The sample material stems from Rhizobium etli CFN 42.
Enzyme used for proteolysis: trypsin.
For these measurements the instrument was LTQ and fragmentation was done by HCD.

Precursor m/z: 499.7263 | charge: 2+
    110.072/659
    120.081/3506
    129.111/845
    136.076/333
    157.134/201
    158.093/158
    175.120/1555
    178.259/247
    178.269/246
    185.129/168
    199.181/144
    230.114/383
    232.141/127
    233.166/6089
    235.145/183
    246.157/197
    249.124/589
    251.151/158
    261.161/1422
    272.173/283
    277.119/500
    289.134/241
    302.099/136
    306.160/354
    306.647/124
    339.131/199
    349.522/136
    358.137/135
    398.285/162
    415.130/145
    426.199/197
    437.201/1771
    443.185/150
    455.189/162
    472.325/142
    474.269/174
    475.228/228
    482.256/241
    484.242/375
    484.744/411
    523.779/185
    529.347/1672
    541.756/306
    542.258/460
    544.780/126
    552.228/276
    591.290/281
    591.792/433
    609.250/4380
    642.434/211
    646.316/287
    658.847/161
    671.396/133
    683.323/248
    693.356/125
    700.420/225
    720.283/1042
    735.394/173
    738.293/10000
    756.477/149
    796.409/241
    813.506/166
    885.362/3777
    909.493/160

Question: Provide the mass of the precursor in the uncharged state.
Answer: 997.438 Da, calculated as (m/z − 1.00728) × 2.

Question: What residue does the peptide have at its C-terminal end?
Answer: Arginine, i.e. R.

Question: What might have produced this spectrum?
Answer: {"LFEGDMMR": 0.99}

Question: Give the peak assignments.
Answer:
- 175.12: y1+
- 306.16: y2+
- 437.20: y3+
- 552.23: y4+
- 609.25: y5+
- 738.29: y6+
- 885.36: y7+
- 443.19: y7++
- 261.16: b2+
- 158.09: y1-NH3+
- 289.13: y2-NH3+
- 720.28: y6-H2O+
- 233.17: a2+
- 249.12: int(FE-CO)
- 277.12: int(FE)
- 302.10: int(EGD)
- 120.08: immonium F

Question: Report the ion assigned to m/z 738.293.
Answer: That peak, m/z 738.293, is y6+: the last 6 residues (EGDMMR), charge 1+.